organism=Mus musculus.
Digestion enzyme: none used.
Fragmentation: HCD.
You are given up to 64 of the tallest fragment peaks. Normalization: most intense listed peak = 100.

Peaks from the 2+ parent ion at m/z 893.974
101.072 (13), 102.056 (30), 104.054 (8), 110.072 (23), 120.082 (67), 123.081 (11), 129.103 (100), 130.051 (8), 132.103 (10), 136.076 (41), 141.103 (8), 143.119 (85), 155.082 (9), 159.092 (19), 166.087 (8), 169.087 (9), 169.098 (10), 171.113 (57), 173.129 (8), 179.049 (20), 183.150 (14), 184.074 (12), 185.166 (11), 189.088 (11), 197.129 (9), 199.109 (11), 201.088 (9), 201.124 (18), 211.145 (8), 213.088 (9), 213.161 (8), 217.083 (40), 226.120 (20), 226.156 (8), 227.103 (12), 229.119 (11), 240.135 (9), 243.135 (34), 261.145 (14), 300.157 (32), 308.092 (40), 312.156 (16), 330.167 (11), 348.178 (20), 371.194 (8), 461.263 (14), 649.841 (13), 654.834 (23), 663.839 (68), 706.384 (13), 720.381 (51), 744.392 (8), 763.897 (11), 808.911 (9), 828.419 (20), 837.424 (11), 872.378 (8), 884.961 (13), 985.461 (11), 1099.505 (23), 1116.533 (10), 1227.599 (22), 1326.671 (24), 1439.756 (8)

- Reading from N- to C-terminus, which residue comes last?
  Leucine or isoleucine (L/I)

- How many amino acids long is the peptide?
  Residues: 16.

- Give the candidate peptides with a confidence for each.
  GIEADDDRLNKVISEL
Assignment confidence: 90%

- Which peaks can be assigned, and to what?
  143.119: a_2; 663.839: b_12 2+; 171.113: b_2; 720.381: b_13 2+; 217.083: int. SE; 243.135: y_2-H2O; 300.157: b_3; 102.056: imm. E; 1326.671: b_12; 654.834: b_12-H2O 2+; 1099.505: b_10; 1227.599: b_11; 348.178: y_3; 828.419: b_15 2+; 201.124: int. IS; 461.263: y_4; 261.145: y_2; 884.961: precursor-H2O 2+; 189.088: int. SE-CO; 763.897: b_14 2+; 185.166: int. VI-CO; 985.461: b_9; 330.167: y_3-H2O; 132.103: y_1; 808.911: y_14 2+; 201.088: int. EA; 1439.756: b_13; 872.378: b_8; 213.161: int. VI; 744.392: y_13 2+; 371.194: b_4; 173.129: int. IS-CO

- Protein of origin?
  Large ribosomal subunit protein P2 (Rplp2, P99027), residues 31 to 46; it is shared, with other genes numbering 1.